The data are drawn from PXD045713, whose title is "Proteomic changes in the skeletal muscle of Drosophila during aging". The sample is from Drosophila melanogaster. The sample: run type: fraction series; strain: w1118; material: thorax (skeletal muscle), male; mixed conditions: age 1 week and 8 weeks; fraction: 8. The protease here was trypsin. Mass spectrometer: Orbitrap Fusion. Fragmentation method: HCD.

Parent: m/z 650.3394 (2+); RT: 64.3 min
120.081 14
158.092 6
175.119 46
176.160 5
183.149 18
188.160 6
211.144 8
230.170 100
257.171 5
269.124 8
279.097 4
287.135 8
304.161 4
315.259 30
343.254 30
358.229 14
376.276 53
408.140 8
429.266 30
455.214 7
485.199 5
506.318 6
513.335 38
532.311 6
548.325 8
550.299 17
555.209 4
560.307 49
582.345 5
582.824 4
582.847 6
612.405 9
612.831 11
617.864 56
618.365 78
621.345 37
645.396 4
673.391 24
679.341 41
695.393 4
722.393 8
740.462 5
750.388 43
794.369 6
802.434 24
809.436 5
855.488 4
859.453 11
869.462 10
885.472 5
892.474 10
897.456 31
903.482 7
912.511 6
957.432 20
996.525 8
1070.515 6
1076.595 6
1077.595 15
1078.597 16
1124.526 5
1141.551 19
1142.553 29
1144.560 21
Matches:
#1 [TMT6plex]-IYDEFVER | 0.90
Mods: a TMT 6/10/11-plex tag on the N-terminus
Chemical formula: C57[13C]4H91N12[15N]O18
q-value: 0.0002
Measured neutral mass: 1298.664 Da
Marked peaks:
  175.119 y1
  304.161 y2
  550.299 y4
  679.341 y5
  794.369 y6
  957.432 y7
  343.254 b1
  506.318 b2
  621.345 b3
  750.388 b4
  897.456 b5
  996.525 b6
  158.092 y1-NH3
  287.135 y2-NH3
  315.259 a1
  722.393 a4
  869.462 a5
  408.140 internal-YDE
  555.209 internal-YDEF
  120.081 Imm-F
  230.170 cleaved tag